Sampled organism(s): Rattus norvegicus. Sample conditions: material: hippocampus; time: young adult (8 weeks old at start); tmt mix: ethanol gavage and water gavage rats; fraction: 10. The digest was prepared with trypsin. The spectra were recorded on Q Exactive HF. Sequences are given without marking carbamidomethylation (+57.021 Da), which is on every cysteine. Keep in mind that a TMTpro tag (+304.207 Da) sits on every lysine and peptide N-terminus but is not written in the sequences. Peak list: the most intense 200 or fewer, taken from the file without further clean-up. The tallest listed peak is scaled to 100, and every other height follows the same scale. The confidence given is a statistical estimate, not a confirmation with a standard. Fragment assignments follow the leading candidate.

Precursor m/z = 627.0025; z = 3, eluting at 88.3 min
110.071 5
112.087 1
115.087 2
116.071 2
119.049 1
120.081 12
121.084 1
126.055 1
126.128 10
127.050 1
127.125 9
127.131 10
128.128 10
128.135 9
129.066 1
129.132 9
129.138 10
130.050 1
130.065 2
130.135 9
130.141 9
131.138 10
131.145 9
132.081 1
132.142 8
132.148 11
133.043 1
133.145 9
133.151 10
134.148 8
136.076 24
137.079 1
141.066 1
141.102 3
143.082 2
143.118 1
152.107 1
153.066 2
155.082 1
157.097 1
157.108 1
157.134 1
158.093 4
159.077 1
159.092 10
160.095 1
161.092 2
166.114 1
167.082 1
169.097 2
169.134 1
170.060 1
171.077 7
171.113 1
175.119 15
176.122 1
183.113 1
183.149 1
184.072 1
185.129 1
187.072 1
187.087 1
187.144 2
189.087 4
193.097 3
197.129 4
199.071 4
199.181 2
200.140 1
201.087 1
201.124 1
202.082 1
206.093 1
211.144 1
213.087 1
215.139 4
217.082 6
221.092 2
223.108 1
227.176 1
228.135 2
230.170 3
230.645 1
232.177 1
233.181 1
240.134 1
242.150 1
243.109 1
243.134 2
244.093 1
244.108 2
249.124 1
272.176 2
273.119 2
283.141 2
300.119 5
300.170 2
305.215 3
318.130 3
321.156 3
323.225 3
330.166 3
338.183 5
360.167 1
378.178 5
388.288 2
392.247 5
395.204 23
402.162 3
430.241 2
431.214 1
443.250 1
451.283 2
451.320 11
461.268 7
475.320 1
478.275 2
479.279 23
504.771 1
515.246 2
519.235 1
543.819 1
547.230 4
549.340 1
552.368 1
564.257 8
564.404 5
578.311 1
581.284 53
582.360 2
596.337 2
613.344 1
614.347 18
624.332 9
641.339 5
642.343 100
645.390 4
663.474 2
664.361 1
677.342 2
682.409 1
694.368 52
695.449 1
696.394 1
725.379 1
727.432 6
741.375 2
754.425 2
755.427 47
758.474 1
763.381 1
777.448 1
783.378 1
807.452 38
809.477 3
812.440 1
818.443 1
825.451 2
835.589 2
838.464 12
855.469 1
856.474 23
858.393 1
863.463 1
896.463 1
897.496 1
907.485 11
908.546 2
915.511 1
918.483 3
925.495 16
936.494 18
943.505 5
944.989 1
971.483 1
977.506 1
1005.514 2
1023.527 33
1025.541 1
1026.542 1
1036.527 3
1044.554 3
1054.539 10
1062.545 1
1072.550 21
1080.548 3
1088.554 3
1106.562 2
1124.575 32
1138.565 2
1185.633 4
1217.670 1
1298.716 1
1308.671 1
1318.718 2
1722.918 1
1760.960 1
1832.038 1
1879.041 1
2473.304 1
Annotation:
mz,ion
112.087,imm. R-NH3
126.128,reporter ion
127.125,reporter ion
127.131,reporter ion
128.128,reporter ion
128.135,reporter ion
129.132,reporter ion
129.138,reporter ion
130.135,reporter ion
130.141,reporter ion
131.138,reporter ion
131.145,reporter ion
132.142,reporter ion
132.148,reporter ion
133.145,reporter ion
133.151,reporter ion
134.148,reporter ion
136.076,imm. Y
137.079,imm. Y isotope
157.108,y1-H2O+
158.093,y1-NH3+
159.092,imm. W
160.095,imm. W isotope
161.092,int(TS-CO)
171.077,int(TS-H2O)
175.119,y1+
176.122,y1+ isotope
187.144,int(IT-CO)
189.087,int(TS)
193.097,int(GY-CO)
197.129,int(IT-H2O)
199.071,int(SE-H2O)
199.181,int(IL-CO)
215.139,int(IT)
217.082,int(SE)
221.092,int(GY)
227.176,int(IL)
243.134,int(EI)
244.108,int(WG)
272.176,int(LW-CO)
300.119,int(TSE-H2O)
300.170,int(LW)
305.215,whole tag
318.130,int(TSE)
321.156,y2-NH3+
330.166,int(SEI)
338.183,y2+
378.178,y3-NH3+
392.247,b1+
395.204,y3+
431.214,int(ITSE)
443.250,int(SEIL)
451.283,a2+
461.268,b2-H2O+
479.279,b2+
564.257,y4-NH3+
581.284,y4+
614.347,a3+
624.332,b3-H2O+
642.343,b3+
677.342,y5-NH3+
694.368,y5+
727.432,a4+
755.427,b4+
807.452,y6+
838.464,b5-H2O+
856.474,b5+
915.511,a6+
918.483,y7-H2O+
925.495,b6-H2O+
936.494,y7+
943.505,b6+
1005.514,y8-H2O+
1023.527,y8+
1044.554,a7+
1054.539,b7-H2O+
1072.550,b7+
1106.562,y9-H2O+
1124.575,y9+
1185.633,b8+
1298.716,b9+
Proposed sequence: SSYITSEILWGYR [0.99]
Modifications: only the fixed ones